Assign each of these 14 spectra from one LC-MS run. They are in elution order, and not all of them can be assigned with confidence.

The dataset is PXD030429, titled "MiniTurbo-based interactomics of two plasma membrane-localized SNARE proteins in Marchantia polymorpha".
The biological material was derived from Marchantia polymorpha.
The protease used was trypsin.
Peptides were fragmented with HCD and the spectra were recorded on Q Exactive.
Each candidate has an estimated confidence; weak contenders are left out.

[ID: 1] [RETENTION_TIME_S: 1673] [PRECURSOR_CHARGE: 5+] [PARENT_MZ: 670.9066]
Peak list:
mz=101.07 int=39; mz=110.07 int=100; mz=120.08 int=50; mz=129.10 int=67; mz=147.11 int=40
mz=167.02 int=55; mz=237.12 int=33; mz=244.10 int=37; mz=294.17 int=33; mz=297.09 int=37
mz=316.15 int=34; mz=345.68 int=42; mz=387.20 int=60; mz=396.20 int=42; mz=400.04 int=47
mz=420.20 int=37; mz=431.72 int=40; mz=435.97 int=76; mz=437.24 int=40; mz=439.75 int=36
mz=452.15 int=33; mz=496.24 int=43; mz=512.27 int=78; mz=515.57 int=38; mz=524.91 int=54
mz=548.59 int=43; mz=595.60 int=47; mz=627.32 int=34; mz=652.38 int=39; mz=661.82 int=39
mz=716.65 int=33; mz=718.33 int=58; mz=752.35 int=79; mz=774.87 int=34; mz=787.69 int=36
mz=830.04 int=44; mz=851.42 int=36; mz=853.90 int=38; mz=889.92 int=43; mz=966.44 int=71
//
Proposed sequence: HRHGTTTAEDTGNGHAASFTDDQSNTKPHMK as its M+1 isotope (very likely)
PTMs: none
Molecular formula: C136H209N47O51S
Theoretical neutral mass: 3348.4926 Da
Marked peaks: 147.11: y1, 512.27: y4, 774.87: y13++, 853.90: y15++, 830.04: y23+++, 294.17: b2, 345.68: b6++, 396.20: b7++, 431.72: b8++, 496.24: b9++, 718.33: b14++, 524.91: b15+++, 548.59: b16+++, 129.10: y1-H2O, 387.20: b7-H2O++, 966.44: b19-NH3++, 244.10: internal DQ, 101.07: immonium Q, 110.07: immonium H, 120.08: immonium F

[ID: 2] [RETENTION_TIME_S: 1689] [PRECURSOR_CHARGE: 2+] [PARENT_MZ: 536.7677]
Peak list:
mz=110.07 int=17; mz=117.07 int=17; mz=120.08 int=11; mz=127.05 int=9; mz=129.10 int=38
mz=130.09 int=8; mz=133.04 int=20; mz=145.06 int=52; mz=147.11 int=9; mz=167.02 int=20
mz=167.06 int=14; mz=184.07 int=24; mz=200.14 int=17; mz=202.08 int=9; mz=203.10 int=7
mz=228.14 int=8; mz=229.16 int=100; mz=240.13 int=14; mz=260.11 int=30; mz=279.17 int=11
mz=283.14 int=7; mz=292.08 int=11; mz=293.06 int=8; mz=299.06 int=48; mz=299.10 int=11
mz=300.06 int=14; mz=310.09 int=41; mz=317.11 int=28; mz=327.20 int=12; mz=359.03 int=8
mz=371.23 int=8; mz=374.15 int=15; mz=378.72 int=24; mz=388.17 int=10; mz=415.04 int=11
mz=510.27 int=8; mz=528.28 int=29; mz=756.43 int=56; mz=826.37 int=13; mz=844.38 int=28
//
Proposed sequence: GSGDPTKGGSPL (likely)
Marked peaks: 229.16: y2, 756.43: y8, 378.72: y8++, 145.06: b2, 202.08: b3, 317.11: b4, 844.38: b10, 127.05: b2-H2O, 184.07: b3-H2O, 299.10: b4-H2O, 826.37: b10-H2O, 117.07: a2, 327.20: internal PTK, 528.28: internal PTKGGS

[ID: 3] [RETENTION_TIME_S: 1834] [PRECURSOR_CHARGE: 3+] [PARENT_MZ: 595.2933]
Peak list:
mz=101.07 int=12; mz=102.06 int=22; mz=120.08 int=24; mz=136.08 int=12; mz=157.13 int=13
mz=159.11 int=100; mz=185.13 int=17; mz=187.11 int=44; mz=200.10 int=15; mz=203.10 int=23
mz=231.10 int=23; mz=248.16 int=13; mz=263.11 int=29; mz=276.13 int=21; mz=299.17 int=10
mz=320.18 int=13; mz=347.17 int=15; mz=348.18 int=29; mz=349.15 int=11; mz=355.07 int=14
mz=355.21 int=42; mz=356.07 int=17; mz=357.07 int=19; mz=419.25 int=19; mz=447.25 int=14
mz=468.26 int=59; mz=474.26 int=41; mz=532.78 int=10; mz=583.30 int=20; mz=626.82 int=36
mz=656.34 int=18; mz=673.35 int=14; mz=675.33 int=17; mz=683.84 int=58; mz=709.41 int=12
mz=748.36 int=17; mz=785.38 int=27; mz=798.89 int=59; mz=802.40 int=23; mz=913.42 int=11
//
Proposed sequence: SVTENSTEPEPPRPSR as its M+1 isotope (near certain)
PTMs: none
Molecular formula: C73H119N23O29
Theoretical neutral mass: 1781.8544 Da
Protein match: CYTH domain-containing protein (AXG93_879s1020, A0A176WUE6)
Marked peaks: 709.41: y6, 355.21: y6++, 468.26: y8++, 532.78: y9++, 583.30: y10++, 626.82: y11++, 683.84: y12++, 748.36: y13++, 798.89: y14++, 187.11: b2, 675.33: y12-NH3++, 159.11: a2, 203.10: internal TE-CO, 231.10: internal TE, 102.06: immonium E

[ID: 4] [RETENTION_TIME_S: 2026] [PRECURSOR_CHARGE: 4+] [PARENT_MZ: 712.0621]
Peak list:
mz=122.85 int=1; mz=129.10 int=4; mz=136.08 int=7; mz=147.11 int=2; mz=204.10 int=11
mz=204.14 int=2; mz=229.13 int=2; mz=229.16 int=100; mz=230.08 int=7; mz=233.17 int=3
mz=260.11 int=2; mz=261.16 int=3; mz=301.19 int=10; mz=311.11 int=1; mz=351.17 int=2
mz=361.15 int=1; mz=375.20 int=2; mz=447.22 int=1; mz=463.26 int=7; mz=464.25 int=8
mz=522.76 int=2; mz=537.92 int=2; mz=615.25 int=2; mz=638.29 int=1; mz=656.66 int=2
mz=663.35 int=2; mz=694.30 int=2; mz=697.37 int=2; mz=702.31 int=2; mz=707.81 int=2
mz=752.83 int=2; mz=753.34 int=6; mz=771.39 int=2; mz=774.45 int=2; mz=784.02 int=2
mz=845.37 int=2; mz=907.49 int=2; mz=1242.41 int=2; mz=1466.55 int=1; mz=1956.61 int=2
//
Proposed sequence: YM[+15.9949]NASKEESGNLTEDDDRGSDNVPGK as its M+1 isotope (very likely)
PTMs: oxidation on M2
Molecular formula: C113H178N34O50S
Theoretical neutral mass: 2843.2152 Da
Protein match: Fe2OG dioxygenase domain-containing protein (Mp_5g06530, A0AAF6BFL5)
Marked peaks: 147.11: y1, 204.14: y2, 301.19: y3, 522.76: y10++, 702.31: y13++, 752.83: y14++, 845.37: y24+++, 311.11: b2, 129.10: y1-H2O, 361.15: b3-CH4SO, 694.30: b6-NH3, 136.08: immonium Y, 753.34: y14++ isotope

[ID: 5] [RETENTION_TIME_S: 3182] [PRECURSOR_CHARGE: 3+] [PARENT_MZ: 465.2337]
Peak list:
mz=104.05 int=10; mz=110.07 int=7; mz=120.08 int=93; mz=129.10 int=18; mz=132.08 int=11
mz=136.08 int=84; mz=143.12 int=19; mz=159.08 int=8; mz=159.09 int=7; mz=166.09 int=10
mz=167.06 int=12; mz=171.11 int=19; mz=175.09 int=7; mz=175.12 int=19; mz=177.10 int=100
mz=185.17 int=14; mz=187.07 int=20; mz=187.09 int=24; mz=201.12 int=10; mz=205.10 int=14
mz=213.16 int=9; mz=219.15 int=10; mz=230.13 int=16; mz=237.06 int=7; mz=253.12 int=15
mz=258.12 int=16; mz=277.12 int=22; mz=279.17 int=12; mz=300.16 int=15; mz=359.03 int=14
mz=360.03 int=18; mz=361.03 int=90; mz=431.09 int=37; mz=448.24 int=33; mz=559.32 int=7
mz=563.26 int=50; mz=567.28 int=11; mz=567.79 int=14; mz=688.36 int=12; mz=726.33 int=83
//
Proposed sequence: AWMADKEAEALR as its M+3 isotope (likely)
Marked peaks: 175.12: y1, 559.32: y5, 688.36: y6, 567.28: y10++, 258.12: b2, 230.13: a2, 104.05: immonium M, 159.09: immonium W, 567.79: y10++ isotope

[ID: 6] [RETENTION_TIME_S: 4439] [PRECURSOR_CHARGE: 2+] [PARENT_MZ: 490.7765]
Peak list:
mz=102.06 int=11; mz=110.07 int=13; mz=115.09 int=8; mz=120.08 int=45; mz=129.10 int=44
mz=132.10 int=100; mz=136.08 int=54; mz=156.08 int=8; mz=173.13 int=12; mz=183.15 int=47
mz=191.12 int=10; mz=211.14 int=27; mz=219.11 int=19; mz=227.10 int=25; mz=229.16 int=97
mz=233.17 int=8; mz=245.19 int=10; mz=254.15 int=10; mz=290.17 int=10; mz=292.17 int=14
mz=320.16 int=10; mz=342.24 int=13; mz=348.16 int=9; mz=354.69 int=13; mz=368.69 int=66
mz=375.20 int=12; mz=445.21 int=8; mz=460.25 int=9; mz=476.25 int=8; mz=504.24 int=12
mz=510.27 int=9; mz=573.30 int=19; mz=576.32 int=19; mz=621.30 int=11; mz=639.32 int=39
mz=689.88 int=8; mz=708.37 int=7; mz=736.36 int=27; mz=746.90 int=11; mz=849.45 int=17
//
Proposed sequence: YKAFEPIL (near certain)
PTMs: none
Molecular formula: C49H73N9O12
Theoretical neutral mass: 979.5379 Da
Mass error: +0.6 ppm
Marked peaks: 132.10: y1, 245.19: y2, 342.24: y3, 292.17: b2, 510.27: b4, 639.32: b5, 320.16: b5++, 736.36: b6, 368.69: b6++, 849.45: b7, 621.30: b5-H2O, 708.37: a6, 183.15: internal PI-CO, 191.12: internal AF-CO, 211.14: internal PI, 219.11: internal AF, 227.10: internal EP, 348.16: internal AFE, 445.21: internal AFEP, 476.25: internal KAFE, 102.06: immonium E, 120.08: immonium F, 136.08: immonium Y

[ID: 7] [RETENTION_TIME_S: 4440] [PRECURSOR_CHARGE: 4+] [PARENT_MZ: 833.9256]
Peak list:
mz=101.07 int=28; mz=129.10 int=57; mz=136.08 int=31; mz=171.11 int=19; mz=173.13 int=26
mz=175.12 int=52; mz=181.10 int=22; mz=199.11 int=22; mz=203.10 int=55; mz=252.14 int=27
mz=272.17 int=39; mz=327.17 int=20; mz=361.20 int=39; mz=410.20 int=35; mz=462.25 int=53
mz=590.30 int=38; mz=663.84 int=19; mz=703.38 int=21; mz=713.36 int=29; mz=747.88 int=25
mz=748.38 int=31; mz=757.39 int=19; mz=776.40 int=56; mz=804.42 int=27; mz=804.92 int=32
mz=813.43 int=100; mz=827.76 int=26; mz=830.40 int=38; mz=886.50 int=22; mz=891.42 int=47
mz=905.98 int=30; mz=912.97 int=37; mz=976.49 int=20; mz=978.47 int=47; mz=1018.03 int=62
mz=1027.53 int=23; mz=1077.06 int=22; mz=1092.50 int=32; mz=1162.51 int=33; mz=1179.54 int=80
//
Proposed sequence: GRVSSDEVKDGPVVSLPTAGTVSNSDSVQTWR as its M+2 isotope (very likely)
PTMs: none
Molecular formula: C140H228N42O52
Theoretical neutral mass: 3329.6488 Da
Protein match: BAT2 N-terminal domain-containing protein (AXG93_1487s1160, A0A176WN51)
Marked peaks: 175.12: y1, 361.20: y2, 462.25: y3, 590.30: y4, 776.40: y6, 891.42: y7, 978.47: y8, 1092.50: y9, 1179.54: y10, 830.40: b8, 663.84: b13++, 713.36: b14++, 813.43: b16++, 976.49: b20++, 1162.51: y10-NH3, 747.88: b15-H2O++, 748.38: b15-NH3++, 804.42: b16-H2O++, 804.92: b16-NH3++, 1018.03: b21-H2O++, 171.11: internal PT-CO, 181.10: internal PT-H2O, 199.11: internal PT, 327.17: internal PTAG, 101.07: immonium Q

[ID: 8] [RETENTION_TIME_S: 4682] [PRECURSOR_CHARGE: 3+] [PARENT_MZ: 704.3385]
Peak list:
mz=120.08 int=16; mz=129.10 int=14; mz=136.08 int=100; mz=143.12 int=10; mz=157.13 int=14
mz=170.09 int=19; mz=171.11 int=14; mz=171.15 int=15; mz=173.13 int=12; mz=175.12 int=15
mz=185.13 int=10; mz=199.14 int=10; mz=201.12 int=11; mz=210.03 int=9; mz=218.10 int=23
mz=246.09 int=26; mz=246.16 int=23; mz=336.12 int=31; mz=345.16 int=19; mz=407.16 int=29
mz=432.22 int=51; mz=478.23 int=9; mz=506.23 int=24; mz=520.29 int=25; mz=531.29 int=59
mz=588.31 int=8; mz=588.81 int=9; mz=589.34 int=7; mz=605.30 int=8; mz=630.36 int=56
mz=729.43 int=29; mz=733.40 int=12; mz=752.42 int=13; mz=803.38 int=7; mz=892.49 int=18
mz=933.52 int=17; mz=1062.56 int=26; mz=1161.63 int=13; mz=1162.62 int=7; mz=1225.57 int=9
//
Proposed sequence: DGYAVVASDGPGEYVVVGEAR as its M+1 isotope (very likely)
PTMs: none
Molecular formula: C92H140N24O33
Theoretical neutral mass: 2109.0015 Da
Protein match: Molybdopterin biosynthesis protein CNX1 (Mp_6g16140, A0AAF6BSL3)
Marked peaks: 175.12: y1, 246.16: y2, 432.22: y4, 531.29: y5, 630.36: y6, 729.43: y7, 892.49: y8, 588.31: y11++, 336.12: b3, 407.16: b4, 506.23: b5, 605.30: b6, 478.23: a5, 143.12: internal AV-CO, 171.11: internal AV, 171.15: internal VV-CO, 199.14: internal VV, 136.08: immonium Y, 588.81: y11++ isotope

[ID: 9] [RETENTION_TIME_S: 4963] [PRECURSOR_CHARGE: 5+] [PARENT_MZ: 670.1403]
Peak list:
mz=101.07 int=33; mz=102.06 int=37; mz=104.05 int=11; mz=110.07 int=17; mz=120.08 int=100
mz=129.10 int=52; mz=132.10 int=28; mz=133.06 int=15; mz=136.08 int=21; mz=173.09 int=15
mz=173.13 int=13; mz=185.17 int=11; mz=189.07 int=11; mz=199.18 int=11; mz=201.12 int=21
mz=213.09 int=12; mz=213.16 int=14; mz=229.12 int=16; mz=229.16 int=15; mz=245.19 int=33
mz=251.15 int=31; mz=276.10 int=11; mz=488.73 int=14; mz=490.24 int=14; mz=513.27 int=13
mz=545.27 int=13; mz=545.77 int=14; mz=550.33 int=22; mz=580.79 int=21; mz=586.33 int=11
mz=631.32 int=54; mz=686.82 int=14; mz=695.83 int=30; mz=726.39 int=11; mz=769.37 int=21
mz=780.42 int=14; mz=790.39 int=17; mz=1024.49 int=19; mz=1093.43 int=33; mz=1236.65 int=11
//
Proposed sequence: LHSLVTEEDLVKQSTQFETAIADGDKPAM[+15.9949]R as its M+1 isotope (very likely)
PTMs: oxidation on M29
Molecular formula: C143H233N39O51S
Theoretical neutral mass: 3344.6558 Da
Marked peaks: 490.24: y4, 790.39: y7, 488.73: y9++, 545.27: y10++, 580.79: y11++, 631.32: y12++, 695.83: y13++, 769.37: y14++, 251.15: b2, 550.33: b5, 780.42: b7, 1024.49: b9, 1236.65: b11, 726.39: y7-CH4SO, 513.27: y10-CH4SO++, 686.82: y13-H2O++, 173.09: internal TA, 173.13: internal SL-CO, 185.17: internal LV-CO, 201.12: internal SL, 213.16: internal LV, 229.12: internal DL, 101.07: immonium Q, 102.06: immonium E, 104.05: immonium M, 110.07: immonium H, 120.08: immonium F, 545.77: y10++ isotope

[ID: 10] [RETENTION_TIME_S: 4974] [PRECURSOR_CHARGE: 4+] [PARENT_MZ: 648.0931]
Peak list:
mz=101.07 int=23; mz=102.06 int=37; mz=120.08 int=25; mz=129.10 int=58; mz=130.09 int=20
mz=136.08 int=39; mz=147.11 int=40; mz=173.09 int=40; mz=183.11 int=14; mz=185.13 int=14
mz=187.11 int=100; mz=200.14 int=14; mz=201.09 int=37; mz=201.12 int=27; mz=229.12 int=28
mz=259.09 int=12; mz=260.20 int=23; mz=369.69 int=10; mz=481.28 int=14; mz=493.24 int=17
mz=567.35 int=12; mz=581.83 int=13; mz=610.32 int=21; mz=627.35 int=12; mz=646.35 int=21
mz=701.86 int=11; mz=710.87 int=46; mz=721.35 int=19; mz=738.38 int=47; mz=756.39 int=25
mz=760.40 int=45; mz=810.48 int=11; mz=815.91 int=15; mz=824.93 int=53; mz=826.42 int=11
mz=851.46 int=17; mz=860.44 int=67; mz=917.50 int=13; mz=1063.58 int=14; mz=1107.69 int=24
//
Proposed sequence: EAAKVEQIAEVEEVEEERFLIK as its M+1 isotope (near certain)
PTMs: none
Molecular formula: C114H186N28O40
Theoretical neutral mass: 2587.3381 Da
Protein match: Uncharacterized protein (AXG93_815s1620, A0A176W0C1)
Marked peaks: 147.11: y1, 260.20: y2, 1063.58: y8, 581.83: y9++, 646.35: y10++, 710.87: y11++, 760.40: y12++, 824.93: y13++, 860.44: y14++, 201.09: b2, 756.39: b7, 129.10: y1-H2O, 130.09: y1-NH3, 701.86: y11-H2O++, 815.91: y13-H2O++, 481.28: b5-H2O, 610.32: b6-H2O, 738.38: b7-H2O, 369.69: b7-H2O++, 851.46: b8-H2O, 102.06: a1, 173.09: a2, 185.13: internal IA, 200.14: internal AK, 201.12: internal VE-CO, 229.12: internal VE, 259.09: internal EE, 101.07: immonium Q, 120.08: immonium F

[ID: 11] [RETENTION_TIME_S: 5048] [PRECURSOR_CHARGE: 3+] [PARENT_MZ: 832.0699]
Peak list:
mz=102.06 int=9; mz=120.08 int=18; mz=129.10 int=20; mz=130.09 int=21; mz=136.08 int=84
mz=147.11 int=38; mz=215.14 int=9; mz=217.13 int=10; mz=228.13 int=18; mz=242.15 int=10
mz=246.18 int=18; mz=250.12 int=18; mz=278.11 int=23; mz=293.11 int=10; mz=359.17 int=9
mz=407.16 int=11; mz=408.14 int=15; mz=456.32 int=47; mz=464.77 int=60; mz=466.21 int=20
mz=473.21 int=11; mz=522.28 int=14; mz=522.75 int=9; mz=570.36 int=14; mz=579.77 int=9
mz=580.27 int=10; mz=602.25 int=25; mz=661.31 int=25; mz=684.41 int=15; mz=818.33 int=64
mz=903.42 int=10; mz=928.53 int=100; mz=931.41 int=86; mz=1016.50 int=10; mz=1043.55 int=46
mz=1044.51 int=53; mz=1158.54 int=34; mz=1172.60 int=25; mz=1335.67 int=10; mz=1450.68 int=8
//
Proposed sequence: SDRGADSELLNYEDPFNNPLVK as its M+1 isotope (near certain)
PTMs: none
Molecular formula: C108H165N29O39
Theoretical neutral mass: 2492.1819 Da
Protein match: Protein MULTIPLE CHLOROPLAST DIVISION SITE 1 (AXG93_3242s1170, A0A176WJG0)
Marked peaks: 147.11: y1, 246.18: y2, 456.32: y4, 570.36: y5, 684.41: y6, 928.53: y8, 464.77: y8++, 1043.55: y9, 522.28: y9++, 1172.60: y10, 1335.67: y11, 359.17: b3, 602.25: b6, 818.33: b8, 931.41: b9, 466.21: b9++, 522.75: b10++, 1158.54: b11, 579.77: b11++, 661.31: b12++, 129.10: y1-H2O, 130.09: y1-NH3, 293.11: b6-NH3++, 903.42: a9, 228.13: internal LN, 250.12: internal NY-CO, 278.11: internal NY, 407.16: internal NYE, 408.14: internal YED, 473.21: internal PFNN, 102.06: immonium E, 120.08: immonium F, 136.08: immonium Y, 580.27: b11++ isotope

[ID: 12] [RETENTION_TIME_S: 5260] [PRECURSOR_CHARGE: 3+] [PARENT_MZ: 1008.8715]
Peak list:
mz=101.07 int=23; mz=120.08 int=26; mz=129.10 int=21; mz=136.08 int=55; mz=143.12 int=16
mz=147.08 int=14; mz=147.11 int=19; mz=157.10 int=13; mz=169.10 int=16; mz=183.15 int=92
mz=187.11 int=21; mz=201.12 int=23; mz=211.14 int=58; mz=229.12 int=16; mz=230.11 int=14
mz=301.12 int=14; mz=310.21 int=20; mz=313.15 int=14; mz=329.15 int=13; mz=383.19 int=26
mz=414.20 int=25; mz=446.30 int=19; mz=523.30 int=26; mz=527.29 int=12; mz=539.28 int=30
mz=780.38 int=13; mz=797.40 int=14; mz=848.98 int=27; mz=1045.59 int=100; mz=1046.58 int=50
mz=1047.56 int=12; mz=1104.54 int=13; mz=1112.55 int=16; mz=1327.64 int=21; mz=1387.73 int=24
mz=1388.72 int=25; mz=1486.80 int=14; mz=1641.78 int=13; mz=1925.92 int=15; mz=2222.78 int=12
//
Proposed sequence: IDANLGNVDSLSQPIVGGDLPSQTSVSLVK as its M+1 isotope (very likely)
PTMs: none
Molecular formula: C130H219N35O47
Theoretical neutral mass: 3022.5823 Da
Protein match: ZZ-type domain-containing protein (AXG93_1962s1510, A0A176WEE7)
Marked peaks: 147.11: y1, 446.30: y4, 1045.59: y10, 523.30: y10++, 1387.73: y14, 1486.80: y15, 848.98: y17++, 229.12: b2, 414.20: b4, 527.29: b5, 1112.55: b11, 1327.64: b13, 129.10: y1-H2O, 1047.56: y21-H2O++, 780.38: b8-NH3, 201.12: a2, 301.12: internal DAN, 310.21: internal PIV, 313.15: internal SQP, 329.15: internal NVD, 383.19: internal GDLP, 539.28: internal PIVGGD, 101.07: immonium Q

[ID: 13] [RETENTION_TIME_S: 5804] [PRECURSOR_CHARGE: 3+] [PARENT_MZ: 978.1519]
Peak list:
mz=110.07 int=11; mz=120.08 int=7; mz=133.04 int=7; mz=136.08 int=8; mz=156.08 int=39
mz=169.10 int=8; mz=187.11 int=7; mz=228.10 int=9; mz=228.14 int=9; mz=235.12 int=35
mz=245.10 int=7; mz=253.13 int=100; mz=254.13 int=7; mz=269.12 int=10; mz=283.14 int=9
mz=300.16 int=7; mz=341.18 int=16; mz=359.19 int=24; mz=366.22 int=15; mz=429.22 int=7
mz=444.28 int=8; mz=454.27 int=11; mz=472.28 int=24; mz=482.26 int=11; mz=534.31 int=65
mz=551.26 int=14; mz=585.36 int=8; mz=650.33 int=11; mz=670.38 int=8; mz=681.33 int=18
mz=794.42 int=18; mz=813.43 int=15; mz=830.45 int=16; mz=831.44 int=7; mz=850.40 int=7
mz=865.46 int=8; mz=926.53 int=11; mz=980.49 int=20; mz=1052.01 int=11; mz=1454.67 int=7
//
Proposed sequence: GSTLIINMPGNPNAVAEC[+57.0215]LDALM[+15.9949]PALPH (very likely)
PTMs: carbamidomethylation on C18 and oxidation on M23
Molecular formula: C126H206N34O40S3
Theoretical neutral mass: 2931.4293 Da
Mass error: +1.6 ppm
Marked peaks: 156.08: y1, 253.13: y2, 366.22: y3, 534.31: y5, 681.33: y6, 794.42: y7, 865.46: y8, 980.49: y9, 1052.01: y20++, 359.19: b4, 472.28: b5, 585.36: b6, 830.45: b8, 235.12: y2-H2O, 228.10: b3-H2O, 341.18: b4-H2O, 454.27: b5-H2O, 444.28: a5, 169.10: internal PA, 228.14: internal IN, 245.10: internal M[+15.9949]P, 269.12: internal PGN, 283.14: internal PNA, 300.16: internal VAE, 429.22: internal ALM[+15.9949]P, 551.26: internal PGNPNA, 110.07: immonium H, 133.04: immonium C(cam)

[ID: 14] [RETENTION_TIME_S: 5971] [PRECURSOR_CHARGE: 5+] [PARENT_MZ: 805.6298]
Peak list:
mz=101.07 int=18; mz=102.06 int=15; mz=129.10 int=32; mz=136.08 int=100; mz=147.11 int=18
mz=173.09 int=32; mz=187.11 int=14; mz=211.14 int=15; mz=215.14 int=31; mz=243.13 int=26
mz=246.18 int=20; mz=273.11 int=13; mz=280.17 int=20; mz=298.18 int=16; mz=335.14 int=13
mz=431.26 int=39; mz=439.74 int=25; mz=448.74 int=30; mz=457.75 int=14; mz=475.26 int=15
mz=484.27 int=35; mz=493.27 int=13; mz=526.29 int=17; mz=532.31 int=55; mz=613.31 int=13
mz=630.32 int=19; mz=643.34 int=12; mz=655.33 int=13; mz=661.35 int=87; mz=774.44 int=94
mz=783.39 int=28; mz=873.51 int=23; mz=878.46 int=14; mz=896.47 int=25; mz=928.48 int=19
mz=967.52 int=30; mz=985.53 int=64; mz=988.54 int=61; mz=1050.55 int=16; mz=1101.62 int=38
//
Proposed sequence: ELLKQSQSAPLSVEEQIATIYTGVNGYLDVLETGQVK as its M+3 isotope (very likely)
PTMs: none
Molecular formula: C178H290N44O61
Theoretical neutral mass: 4020.0943 Da
Marked peaks: 147.11: y1, 246.18: y2, 431.26: y4, 532.31: y5, 661.35: y6, 774.44: y7, 873.51: y8, 988.54: y9, 1101.62: y10, 928.48: y17++, 243.13: b2, 457.75: b8++, 985.53: b9, 493.27: b9++, 129.10: y1-H2O, 643.34: y6-H2O, 298.18: b5-NH3++, 448.74: b8-H2O++, 967.52: b9-H2O, 484.27: b9-H2O++, 102.06: a1, 215.14: a2, 173.09: internal AT, 187.11: internal SV, 211.14: internal PL, 335.14: internal NGY, 526.29: internal PLSVE, 655.33: internal PLSVEE, 101.07: immonium Q, 136.08: immonium Y